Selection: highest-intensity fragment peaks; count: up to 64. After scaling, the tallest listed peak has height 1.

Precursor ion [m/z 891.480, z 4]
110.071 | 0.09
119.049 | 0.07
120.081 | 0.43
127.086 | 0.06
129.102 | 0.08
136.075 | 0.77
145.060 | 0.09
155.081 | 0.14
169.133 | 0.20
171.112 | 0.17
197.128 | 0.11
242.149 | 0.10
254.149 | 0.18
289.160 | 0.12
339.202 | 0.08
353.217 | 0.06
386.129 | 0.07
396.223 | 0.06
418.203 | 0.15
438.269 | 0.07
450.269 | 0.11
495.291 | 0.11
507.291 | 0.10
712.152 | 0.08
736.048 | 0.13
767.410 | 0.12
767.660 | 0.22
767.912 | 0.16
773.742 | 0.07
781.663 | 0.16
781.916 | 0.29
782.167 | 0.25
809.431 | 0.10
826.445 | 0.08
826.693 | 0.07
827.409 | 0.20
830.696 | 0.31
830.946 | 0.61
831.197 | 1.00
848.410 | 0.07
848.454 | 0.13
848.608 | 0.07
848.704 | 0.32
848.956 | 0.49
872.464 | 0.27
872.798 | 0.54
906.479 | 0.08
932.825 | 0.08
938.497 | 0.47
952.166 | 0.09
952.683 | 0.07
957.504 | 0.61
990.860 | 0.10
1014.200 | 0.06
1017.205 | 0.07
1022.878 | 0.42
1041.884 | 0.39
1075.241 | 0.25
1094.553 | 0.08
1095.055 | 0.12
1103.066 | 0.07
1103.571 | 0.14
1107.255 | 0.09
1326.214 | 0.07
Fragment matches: 289.160: y2; 418.203: y3; 848.956: y34(4+); 171.112: b2; 242.149: b3; 339.202: b4; 438.269: b5; 495.291: b6; 1095.055: y21-18(2+)
Assignment: VAAPVGPVGPTPTVLPM[Oxidation]GAPVPRPRGPPPPPGDENR [0.60]

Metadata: Organism: Homo sapiens. Sample conditions: strain: HEK293; material: cells; method: SILAC labelling; fraction: 10. Proteolysis: trypsin. Precursor fragmentation: HCD.